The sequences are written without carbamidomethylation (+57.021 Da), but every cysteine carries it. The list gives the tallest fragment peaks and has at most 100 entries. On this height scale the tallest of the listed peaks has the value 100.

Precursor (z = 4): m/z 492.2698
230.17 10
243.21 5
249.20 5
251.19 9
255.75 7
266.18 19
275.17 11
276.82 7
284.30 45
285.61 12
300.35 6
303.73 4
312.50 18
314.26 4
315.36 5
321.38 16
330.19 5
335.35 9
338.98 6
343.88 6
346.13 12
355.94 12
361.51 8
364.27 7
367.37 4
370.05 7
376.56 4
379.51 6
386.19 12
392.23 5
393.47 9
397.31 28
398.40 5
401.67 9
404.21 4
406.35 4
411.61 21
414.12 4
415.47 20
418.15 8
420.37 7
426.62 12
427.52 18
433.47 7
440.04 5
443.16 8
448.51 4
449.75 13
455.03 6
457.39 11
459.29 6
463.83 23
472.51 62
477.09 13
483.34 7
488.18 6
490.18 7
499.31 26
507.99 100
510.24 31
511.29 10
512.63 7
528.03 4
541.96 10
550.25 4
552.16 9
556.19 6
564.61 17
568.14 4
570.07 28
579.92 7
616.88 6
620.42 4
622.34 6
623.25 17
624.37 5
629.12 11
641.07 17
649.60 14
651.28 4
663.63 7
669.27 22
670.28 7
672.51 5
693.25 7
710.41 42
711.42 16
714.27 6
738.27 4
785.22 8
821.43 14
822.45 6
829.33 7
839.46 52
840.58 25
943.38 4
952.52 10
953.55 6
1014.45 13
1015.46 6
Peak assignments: 230.17 (b2); 266.18 (y2-H2O); 284.30 (y2); 285.61 (b5++); 335.35 (b6++); 355.94 (y6++); 386.19 (b3); 397.31 (y3); 398.40 (y3 iso1); 415.47 (b7++); 472.51 (b8++); 477.09 (y8++); 483.34 (b4); 507.99 (b9++); 510.24 (y4); 511.29 (y4 iso1); 552.16 (b5-H2O); 564.61 (b10++); 623.25 (y5); 624.37 (y5 iso1); 629.12 (b11++); 649.60 (y11++); 669.27 (b6); 670.28 (b6 iso1); 710.41 (y6); 711.42 (y6 iso1); 821.43 (y7-H2O); 829.33 (b7); 839.46 (y7); 840.58 (y7 iso1); 943.38 (b8); 952.52 (y8); 953.55 (y8 iso1); 1014.45 (b9); 1015.46 (b9 iso1)
Putative IDs: {"TQRPSVCNAIESLLIHK": 0.99}
Precursor error: +1.8 ppm; Organism: Bacillus subtilis; Measured neutral mass: 1965.050 Da; Residues the ladder does not order: T1-Q2, H16-K17

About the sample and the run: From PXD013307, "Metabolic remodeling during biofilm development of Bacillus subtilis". The sample analysed here came from Bacillus subtilis subsp. subtilis NCIB 3610 = ATCC 6051 = DSM 10. Conditions of this sample: strain: NCIB 3610; material: pellicle biofilm cells; time: 32 h. The peptides result from digestion with trypsin. These are HCD spectra. Low-resolution MS/MS; allow 0.5 m/z on fragment masses.